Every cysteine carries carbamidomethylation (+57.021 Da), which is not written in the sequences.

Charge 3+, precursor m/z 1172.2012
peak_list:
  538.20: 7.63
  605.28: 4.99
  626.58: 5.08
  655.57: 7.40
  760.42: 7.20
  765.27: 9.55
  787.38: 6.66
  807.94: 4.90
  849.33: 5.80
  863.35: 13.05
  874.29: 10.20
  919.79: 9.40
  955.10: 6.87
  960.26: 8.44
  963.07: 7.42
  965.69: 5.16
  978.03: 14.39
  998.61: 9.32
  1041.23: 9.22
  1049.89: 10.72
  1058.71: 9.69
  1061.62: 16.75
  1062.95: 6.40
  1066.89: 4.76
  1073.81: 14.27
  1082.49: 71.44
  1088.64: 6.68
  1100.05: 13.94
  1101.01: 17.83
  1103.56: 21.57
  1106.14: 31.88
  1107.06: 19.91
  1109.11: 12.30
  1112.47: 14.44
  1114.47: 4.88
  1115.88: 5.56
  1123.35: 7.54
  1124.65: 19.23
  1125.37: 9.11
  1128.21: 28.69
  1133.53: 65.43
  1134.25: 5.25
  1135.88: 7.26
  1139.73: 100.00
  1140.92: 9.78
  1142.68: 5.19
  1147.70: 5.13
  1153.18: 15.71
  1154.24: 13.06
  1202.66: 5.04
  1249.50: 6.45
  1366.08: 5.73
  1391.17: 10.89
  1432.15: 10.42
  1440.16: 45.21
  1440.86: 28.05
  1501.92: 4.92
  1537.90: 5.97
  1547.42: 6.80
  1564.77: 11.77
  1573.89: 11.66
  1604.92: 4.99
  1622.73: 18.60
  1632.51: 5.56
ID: AQAPTS[Phospho]PPCNSTPSSLLLNCSPSLS[Phospho]PLHPAPR
Match probability: 35%
Close rivals: AQAPTS[Phospho]PPCNSTPSSLLLNCSPS[Phospho]LSPLHPAPR 20%; AQAPTS[Phospho]PPCNSTPSSLLLNCS[Phospho]PSLSPLHPAPR 15%; AQAPTSPPCNST[Phospho]PSSLLLNCSPSLS[Phospho]PLHPAPR 5%
Neutral mass: 3513.582 Da
Matched peaks for the first candidate: 538.20 b6-H3PO4, 626.58 y11 2+, 787.38 y7, 863.35 y15 2+ or y24-H3PO4 3+, 919.79 y16 2+, 960.26 b19-H3PO4 2+, 1049.89 y28 3+ or y29-H3PO4 3+, 1082.49 y29 3+, 1106.14 y30 3+, 1112.47 y20 2+, 1139.73 prec-H3PO4 3+, 1391.17 y26-H3PO4 2+, 1440.16 y26 2+, 1537.90 b29-H3PO4 2+

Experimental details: Material from Mus musculus was analysed. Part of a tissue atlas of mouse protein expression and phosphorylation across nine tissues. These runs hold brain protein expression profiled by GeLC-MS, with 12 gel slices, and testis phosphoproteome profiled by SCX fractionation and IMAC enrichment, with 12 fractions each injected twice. The sample: run type: fraction series; material: testis; extract: phosphopeptides, SCX-IMAC enrichment; fraction: 4. The proteins had been digested by trypsin. These are CID spectra acquired on LTQ Orbitrap. Expect fragment mass errors of up to 0.5 m/z.